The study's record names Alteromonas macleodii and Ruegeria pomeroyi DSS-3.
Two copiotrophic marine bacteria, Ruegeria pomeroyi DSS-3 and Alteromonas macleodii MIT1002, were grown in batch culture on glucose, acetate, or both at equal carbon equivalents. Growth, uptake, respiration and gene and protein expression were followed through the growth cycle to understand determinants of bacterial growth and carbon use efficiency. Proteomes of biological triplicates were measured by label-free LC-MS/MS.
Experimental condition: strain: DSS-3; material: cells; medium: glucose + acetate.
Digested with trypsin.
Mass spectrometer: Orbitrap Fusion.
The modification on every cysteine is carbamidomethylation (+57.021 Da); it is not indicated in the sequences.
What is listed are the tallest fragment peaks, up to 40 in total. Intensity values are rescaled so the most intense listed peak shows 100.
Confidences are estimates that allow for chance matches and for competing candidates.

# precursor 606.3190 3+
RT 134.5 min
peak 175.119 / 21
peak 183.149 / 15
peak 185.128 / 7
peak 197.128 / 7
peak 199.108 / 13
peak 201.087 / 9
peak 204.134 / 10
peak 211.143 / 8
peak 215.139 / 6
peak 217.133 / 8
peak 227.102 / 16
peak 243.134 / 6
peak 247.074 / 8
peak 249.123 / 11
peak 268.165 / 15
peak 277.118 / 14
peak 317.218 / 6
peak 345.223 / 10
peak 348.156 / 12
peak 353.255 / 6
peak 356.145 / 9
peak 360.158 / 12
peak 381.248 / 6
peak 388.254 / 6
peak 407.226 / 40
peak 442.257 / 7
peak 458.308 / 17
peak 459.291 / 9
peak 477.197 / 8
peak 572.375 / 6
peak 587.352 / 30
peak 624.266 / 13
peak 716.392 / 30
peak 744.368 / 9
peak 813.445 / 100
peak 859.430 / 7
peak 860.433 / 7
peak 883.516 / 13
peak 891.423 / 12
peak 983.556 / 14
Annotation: y1 +R 175.119, y3 +GL 345.223, y4 +L 458.308, y5 +E 587.352, y6 +E 716.392, y7 +P 813.445, y7^2+ 407.226, y9 +GL 983.556, b2 +FE 277.118, b3 +A 348.156, b4 +E 477.197, b5 +F 624.266, b8 +PLG 891.423, a2 249.123, internal PL-CO 183.149, internal PE-CO 199.108, internal EA 201.087, internal PL 211.143, internal EL-CO 215.139, internal PE 227.102, internal EL 243.134, internal PLG 268.165, internal PEE 356.145, internal PLGL 381.248
Top candidate: FEAEFPLGLPEELGLR
ID confidence: confident
Alternatives: none close
PTMs: none; Theoretical neutral mass: 1815.9407 Da; Backbone bonds with an ion: 12 of 15; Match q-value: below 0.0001; Protein match: Outer membrane protein assembly factor BamA (bamA, Q5LSU6); Position in protein: 698-713; Measured neutral mass: 1815.935 Da